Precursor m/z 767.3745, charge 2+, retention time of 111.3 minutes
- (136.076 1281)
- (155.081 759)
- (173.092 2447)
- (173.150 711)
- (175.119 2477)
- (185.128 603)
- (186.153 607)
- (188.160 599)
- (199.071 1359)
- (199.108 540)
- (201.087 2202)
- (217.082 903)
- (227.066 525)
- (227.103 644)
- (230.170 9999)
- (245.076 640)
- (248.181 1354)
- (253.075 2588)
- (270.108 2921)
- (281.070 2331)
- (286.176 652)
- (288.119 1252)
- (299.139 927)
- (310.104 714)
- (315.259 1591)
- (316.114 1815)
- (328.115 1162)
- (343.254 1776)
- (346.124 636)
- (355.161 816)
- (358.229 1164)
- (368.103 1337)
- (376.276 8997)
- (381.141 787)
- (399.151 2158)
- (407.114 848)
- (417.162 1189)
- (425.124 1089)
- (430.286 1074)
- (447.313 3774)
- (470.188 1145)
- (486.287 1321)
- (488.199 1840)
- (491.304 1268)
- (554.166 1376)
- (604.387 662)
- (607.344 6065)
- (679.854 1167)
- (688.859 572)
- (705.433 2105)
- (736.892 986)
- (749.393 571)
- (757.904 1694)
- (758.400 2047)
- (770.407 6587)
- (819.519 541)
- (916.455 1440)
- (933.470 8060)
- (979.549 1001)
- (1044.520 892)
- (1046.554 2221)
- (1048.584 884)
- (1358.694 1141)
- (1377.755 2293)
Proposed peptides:
1) AEDTALYYC[+57.0215]AK[+229.1629] | 99%
Modified residues: carbamidomethylation on C9 and a TMT 6/10/11-plex tag on K11 | Molecular formula: C65[13C]4H105N14[15N]O22S | Monoisotopic mass: 1532.7384 Da | Bonds covered: 9 of 10 | Neutral mass: 1532.734 Da | Order taken from the database: A1-E2
Annotated peaks:
136.076 → Y immonium
173.092 → a2
185.128 → internal AL
199.071 → internal DT-H2O
201.087 → b2
217.082 → internal DT
227.066 → internal ED-H2O
230.170 → tag ion
245.076 → internal ED
286.176 → internal TAL
288.119 → a3
316.114 → b3
328.115 → internal EDT-H2O
346.124 → internal EDT
376.276 → y1
399.151 → b4-H2O
417.162 → b4
430.286 → y2-NH3
447.313 → y2
470.188 → b5-H2O
488.199 → b5
607.344 → y3
770.407 → y4
933.470 → y5
1046.554 → y6

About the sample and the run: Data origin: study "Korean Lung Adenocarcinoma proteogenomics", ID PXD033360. Source organism: Homo sapiens. Recorded for this sample: material: lung tissue; clinical group: never-smoker lung adenocarcinoma without EGFR or ALK alteration; extract: tryptic peptides, high-pH reversed-phase fraction, global proteome; fraction: 10. Protein cleavage by trypsin. Fragmentation: HCD; instrument: Q Exactive.